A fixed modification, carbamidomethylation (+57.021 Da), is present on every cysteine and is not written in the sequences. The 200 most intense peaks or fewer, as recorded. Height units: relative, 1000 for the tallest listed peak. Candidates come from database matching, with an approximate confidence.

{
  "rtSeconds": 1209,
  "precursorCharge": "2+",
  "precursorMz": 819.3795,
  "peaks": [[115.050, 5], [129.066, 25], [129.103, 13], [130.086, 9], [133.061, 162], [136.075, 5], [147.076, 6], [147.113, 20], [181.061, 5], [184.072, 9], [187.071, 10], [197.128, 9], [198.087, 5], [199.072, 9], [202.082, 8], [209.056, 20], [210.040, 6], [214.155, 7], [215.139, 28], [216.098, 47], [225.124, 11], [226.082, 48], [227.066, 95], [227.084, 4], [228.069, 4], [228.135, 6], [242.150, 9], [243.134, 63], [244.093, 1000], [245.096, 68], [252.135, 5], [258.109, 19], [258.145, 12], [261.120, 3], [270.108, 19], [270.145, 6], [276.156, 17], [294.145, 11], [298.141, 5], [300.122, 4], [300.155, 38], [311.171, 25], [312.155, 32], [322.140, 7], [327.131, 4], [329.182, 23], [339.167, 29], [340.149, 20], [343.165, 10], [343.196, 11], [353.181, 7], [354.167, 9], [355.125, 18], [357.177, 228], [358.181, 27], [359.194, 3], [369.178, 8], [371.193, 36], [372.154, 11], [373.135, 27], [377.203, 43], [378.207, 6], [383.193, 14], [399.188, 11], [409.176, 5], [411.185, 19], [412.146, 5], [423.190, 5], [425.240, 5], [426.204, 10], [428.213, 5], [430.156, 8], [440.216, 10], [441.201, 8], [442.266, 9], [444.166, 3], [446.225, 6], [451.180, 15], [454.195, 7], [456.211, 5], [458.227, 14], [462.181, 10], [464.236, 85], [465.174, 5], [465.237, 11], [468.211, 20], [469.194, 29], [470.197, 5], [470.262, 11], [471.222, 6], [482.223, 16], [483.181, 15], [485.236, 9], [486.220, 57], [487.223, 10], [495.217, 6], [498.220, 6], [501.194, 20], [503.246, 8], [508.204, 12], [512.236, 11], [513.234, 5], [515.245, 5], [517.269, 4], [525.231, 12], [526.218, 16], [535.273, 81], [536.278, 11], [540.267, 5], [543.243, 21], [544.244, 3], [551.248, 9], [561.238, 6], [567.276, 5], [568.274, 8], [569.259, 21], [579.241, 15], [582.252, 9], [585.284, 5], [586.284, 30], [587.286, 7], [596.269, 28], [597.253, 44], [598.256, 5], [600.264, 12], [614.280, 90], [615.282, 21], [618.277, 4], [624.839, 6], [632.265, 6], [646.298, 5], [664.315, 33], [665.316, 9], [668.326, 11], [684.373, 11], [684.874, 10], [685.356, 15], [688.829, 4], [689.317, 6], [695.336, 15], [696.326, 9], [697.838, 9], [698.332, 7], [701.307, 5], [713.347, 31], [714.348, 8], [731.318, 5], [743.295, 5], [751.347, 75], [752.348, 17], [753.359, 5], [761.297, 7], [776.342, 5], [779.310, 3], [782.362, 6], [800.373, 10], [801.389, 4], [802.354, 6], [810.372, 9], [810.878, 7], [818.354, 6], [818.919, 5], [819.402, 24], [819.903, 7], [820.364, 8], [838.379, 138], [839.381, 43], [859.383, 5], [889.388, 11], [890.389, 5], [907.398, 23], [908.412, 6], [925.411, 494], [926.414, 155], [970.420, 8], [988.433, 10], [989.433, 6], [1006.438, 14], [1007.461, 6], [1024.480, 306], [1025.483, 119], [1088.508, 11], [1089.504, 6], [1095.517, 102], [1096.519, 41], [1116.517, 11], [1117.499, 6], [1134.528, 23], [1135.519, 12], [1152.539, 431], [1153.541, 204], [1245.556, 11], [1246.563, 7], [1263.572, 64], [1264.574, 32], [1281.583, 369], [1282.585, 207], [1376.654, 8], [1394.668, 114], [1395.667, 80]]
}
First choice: DQIEGAVSSSEASTEK
Estimated confidence: 0.99
Mods: none
Molecular formula: C65H108N18O31
Monoisotopic mass: 1636.7428 Da
Precursor error: +1.0 ppm
Share of listed intensity explained: 84%
From protein: Ribose-5-phosphate isomerase A (rpiA, Q7N189)
Position in protein: 44-59
Organism: Photorhabdus laumondii
Residues the ladder does not order: D1-Q2
Matched peaks: 244.093: b2 | 925.411: y9 | 1152.539: y12 | 1281.583: y13 | 1024.480: y10 | 357.177: b3 | 1282.585: y13+i | 1153.541: y12+i | 926.414: y9+i | 838.379: y8 | 1025.483: y10+i | 1394.668: y14 | 1095.517: y11 | 227.066: b2-NH3 | 614.280: b6 | 464.236: y4 | 535.273: y5 | 1395.667: y14+i | 751.347: y7 | 245.096: b2+i | 1263.572: y13-H2O | 243.134: int IE | 486.220: b4 | 226.082: b2-H2O | 216.098: a2 | 597.253: b6-NH3 | 377.203: y3 | 839.381: y8+i | 1096.519: y11+i | 300.155: int IEG | 371.193: int QIE | 664.315: y6 | 1264.574: y13-H2O+i | 713.347: b7 | 586.284: a6 | 339.167: b3-H2O | 469.194: b4-NH3 | 215.139: int IE-CO | 596.269: b6-H2O | 358.181: b3+i | 129.066: int GA | 329.182: a3 | 907.398: y9-H2O | 1134.528: y12-H2O | 543.243: b5 | 615.282: b6+i | 340.149: b3-NH3 | 147.113: y1 | 468.211: b4-H2O | 258.109: int EGA | 276.156: y2 | 752.348: y7+i | 526.218: b5-NH3 | 685.356: a7 | 695.336: b7-H2O | 458.227: a4 | 129.103: y1-H2O | 258.145: y2-H2O | 1135.519: y12-H2O+i | 525.231: b5-H2O | 225.124: int IE-H2O | 536.278: y5+i | 465.237: y4+i | 800.373: b8 | 187.071: int EG | 487.223: b4+i | 242.150: int QI | 697.838: y14^2 | 130.086: y1-NH3 | 665.316: y6+i | 810.372: prec-H2O^2 | 696.326: b7-NH3 | 1376.654: y14-H2O | 714.348: b7+i | 810.878: prec-H2O^2+i | 587.286: a6+i | 698.332: y14^2+i | 353.181: int QIE-H2O | 214.155: int QI-CO | 689.317: y14-NH3^2 | 228.135: int GAV | 378.207: y3+i | 1007.461: y10-NH3 | 446.225: y4-H2O | 782.362: b8-H2O | 908.412: y9-H2O+i | 470.197: b4-NH3+i | 515.245: a5 | 753.359: y7+2i | 598.256: b6-NH3+i | 428.213: int QIEG | 227.084: b2-H2O+i | 228.069: b2-NH3+i | 688.829: y14-H2O^2 | 801.389: b8+i | 359.194: y3-H2O | 544.244: b5+i

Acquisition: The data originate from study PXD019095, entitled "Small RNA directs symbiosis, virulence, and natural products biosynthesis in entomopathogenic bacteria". Sampled organism(s): Photorhabdus laumondii. The peptides result from digestion with trypsin. The spectra were recorded on Q Exactive.